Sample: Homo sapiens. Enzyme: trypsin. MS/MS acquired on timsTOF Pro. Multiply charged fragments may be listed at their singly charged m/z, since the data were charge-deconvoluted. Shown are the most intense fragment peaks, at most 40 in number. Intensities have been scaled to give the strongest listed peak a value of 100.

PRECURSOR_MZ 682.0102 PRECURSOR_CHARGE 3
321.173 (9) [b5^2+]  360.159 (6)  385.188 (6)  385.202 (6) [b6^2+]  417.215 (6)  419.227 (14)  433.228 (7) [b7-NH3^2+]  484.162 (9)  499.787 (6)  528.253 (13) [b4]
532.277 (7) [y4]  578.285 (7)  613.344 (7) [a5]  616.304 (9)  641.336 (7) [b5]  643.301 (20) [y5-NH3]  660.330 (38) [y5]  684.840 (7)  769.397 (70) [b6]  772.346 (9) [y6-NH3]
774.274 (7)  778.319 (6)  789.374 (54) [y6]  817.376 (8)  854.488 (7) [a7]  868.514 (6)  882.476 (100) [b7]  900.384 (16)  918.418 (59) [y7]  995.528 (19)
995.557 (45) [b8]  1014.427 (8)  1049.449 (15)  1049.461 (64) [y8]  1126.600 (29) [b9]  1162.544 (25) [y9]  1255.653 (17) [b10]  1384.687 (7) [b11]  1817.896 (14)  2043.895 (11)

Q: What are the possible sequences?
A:
* RQDQLQLLMEEQDLER - high